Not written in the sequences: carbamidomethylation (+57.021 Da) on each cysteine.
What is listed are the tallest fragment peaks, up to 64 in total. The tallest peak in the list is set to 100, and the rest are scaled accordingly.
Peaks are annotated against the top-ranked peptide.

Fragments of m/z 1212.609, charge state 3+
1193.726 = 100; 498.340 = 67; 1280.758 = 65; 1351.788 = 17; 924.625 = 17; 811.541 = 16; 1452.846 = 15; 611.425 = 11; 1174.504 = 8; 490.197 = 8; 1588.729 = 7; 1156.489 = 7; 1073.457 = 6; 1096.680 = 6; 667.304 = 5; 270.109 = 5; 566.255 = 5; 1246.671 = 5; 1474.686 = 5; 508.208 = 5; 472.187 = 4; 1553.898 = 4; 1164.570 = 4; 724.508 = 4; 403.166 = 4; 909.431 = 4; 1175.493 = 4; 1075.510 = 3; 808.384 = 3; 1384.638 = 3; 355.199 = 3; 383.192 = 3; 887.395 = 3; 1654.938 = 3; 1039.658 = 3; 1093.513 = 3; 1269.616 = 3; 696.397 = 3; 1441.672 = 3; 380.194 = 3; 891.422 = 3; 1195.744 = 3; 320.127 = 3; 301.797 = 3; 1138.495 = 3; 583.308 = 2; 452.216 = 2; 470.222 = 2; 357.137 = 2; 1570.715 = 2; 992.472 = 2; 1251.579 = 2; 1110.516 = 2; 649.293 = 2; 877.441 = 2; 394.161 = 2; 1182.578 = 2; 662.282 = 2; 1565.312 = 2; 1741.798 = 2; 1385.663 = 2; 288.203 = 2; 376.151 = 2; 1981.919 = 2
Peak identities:
ion	m/z
y2+	288.203
y4+	498.340
y5+	611.425
y6+	724.508
y7+	811.541
y8+	924.625
y9+	1039.658
y10+	1096.680
y11+	1193.726
y12+	1280.758
y13+	1351.788
y14+	1452.846
y15+	1553.898
y16+	1654.938
b3+	320.127
b5+	508.208
b7+	662.282
b9+	887.395
b11+	1073.457
b12+	1174.504
b14+	1384.638
b15+	1441.672
b16+	1588.729
b4-H2O+	403.166
b5-H2O+	490.197
b12-H2O+	1156.489
b16-H2O+	1570.715
int(PGD)	270.109
int(TYE-H2O)	376.151
int(PGPQ)	380.194
int(PGDI)	383.192
int(TYE)	394.161
int(PGDIS)	470.222
int(PGPQGE)	566.255
int(PGDISL)	583.308
Interpretation: AM[+15.9949]TTSPGPQGETPLGFTYETTTASPGDISLIPILR - 99%
Calculated monoisotopic mass: 3634.8076 Da
Explained intensity: 83%
From protein: uracil phosphoribosyltransferase (SMACR_00078, A0A8S8ZHV5)
Stretches of unproven order: A1-T3, T4-S5, P6-G7, P8-Q9, G10-E11, P13-L14, T17-E19, P32-I33, L34-R35

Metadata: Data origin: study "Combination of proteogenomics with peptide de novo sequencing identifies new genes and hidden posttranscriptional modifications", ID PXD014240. organism=Sordaria macrospora. The sample: strain: R19027 (wild type); genotype: wild type; genome: PRJNA391581; material: mycelium; time: 7 days; medium: BMM liquid medium; method: trypsin digestion, pH 8. Proteolysis: trypsin.